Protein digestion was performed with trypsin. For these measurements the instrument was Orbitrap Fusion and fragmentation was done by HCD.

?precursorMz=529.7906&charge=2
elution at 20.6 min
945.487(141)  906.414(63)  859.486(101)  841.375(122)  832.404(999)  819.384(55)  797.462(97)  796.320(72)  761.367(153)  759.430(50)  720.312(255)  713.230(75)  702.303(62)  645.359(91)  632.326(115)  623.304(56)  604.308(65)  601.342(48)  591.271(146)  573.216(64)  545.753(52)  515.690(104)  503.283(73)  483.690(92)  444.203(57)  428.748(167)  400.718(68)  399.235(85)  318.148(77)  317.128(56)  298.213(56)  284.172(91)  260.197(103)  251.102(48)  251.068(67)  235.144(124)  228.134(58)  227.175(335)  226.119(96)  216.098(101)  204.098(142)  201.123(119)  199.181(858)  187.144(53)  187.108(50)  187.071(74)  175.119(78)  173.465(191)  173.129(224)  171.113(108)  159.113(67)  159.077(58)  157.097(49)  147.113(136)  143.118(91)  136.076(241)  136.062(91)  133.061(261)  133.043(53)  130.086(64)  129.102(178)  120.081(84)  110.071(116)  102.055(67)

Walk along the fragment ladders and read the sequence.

From precursor m/z 529.7906 and charge 2+, the neutral mass comes to 1057.567 Da.

Take water plus a proton (19.018) as the start and read the y series from the C-terminus:
y1 147.113: +128.095 = K
y2 260.197: +113.084 = L/I
y? 503.283: +243.086 = possibly D + Q, or E + N, or G + W (order not shown)
y? 632.326: +129.043 = E
y? 761.367: +129.041 = E
y? 832.404: +71.037 = A
y? 945.487: +113.083 = L/I
MH+ exceeds the last y ion by 113.09, corresponding to L/I

b ladder (N-terminus first), start = proton (1.007):
b2 227.175: +226.168 = tentatively L/I + L/I
b3 298.213: +71.038 = A

These steps get as far as LLAEE[243.086]LK, leaving the gaps open. Each L may be isoleucine.

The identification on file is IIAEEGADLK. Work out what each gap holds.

Gap 243.086 -> GAD (243.086)
Peptide mass: 1057.566 Da (calculated).

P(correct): 99%
Peaks accounted for: {"832.404": "y_8", "199.181": "a_2", "227.175": "b_2", "129.102": "y_1-18", "761.367": "y_7", "945.487": "y_9", "147.113": "y_1", "632.326": "y_6", "260.197": "y_2", "503.283": "y_5", "102.055": "imm. E", "130.086": "y_1-17", "298.213": "b_3"}